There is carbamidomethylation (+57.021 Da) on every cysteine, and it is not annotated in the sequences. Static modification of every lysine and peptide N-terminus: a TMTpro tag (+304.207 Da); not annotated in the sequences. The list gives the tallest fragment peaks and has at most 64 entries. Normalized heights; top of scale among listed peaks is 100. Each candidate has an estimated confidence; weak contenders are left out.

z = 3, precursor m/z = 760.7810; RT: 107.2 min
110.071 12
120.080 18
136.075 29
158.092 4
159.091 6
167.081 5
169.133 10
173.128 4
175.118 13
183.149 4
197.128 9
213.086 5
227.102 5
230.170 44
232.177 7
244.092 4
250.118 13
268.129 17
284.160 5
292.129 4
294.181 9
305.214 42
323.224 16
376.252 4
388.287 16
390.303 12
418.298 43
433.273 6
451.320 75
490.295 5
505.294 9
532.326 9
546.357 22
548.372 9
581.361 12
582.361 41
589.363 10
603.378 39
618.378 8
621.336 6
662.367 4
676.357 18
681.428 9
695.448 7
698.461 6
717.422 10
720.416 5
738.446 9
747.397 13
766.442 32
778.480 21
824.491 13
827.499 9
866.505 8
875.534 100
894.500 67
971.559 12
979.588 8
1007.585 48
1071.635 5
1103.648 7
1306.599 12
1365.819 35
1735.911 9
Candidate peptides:
  LQGYQLPSTLPPVMK - 99%
PTMs: only the fixed ones | Chemical formula: C93[13C]14H176N20[15N]4O27S | Precursor error: +0.1 ppm | Explained intensity: 59% | Backbone bonds with an ion: 11 of 14 | From protein: Intersectin-1 (Itsn1, Q9Z0R4) | Protein positions: 89-103 | Residues whose order the peaks leave open: P7-L10
Identified fragments: 136.08 = imm. Y, 169.13 = PV-CO internal, 197.13 = PV internal, 292.13 = YQ internal, 294.18 = PPV internal, 305.21 = intact tag, 390.30 = a1, 418.30 = b1, 451.32 = y1, 546.36 = b2, 582.36 = y2, 603.38 = b3, 681.43 = y3, 738.45 = a4, 766.44 = b4, 778.48 = y4, 866.51 = a5, 875.53 = y5, 894.50 = b5, 979.59 = a6, 1007.59 = b6

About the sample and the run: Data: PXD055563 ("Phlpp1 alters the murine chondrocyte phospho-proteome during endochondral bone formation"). Origin (species): Mus musculus. The sample: material: chondrocytes; extract: total protein (unenriched); fraction: 07. The sample was digested using trypsin. The data come from Orbitrap Fusion Lumos.